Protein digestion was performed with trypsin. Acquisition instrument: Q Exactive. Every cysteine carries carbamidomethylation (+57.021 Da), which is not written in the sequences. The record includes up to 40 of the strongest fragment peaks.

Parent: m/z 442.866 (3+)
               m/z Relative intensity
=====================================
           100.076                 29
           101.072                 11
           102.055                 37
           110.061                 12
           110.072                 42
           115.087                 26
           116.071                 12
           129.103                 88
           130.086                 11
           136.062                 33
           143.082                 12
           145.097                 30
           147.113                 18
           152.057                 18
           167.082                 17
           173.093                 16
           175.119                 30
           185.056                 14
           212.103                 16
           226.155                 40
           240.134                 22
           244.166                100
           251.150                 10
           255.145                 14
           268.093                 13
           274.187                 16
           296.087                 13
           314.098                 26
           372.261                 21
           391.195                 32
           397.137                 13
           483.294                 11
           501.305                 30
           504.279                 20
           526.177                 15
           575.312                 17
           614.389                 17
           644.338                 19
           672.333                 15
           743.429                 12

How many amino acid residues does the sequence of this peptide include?
11 amino acid residues.

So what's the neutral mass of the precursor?
The value is 1325.576 Da, the product of (m/z − 1.00728) and 3.

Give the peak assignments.
147.11,y1
244.17,y2
372.26,y3
501.31,y4
614.39,y5
743.43,y6
173.09,b2
129.10,y1-18
130.09,y1-17
226.16,y2-18
483.29,y4-18
145.10,a2
102.06,imm E

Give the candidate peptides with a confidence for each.
ATS[Phospho]DEEIEKPK - 0.85 / AT[Phospho]SDEEIEKPK - 0.15

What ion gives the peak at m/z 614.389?
Assignment for m/z 614.389: y5, i.e. the last 5 residues (IEKPK), charge 1+.

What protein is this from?
PH domain-containing protein (NCU00935, Q7SFB2), residues 479 to 489.

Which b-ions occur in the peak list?
b2.

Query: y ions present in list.
y1, y2, y3, y4, y5 and y6.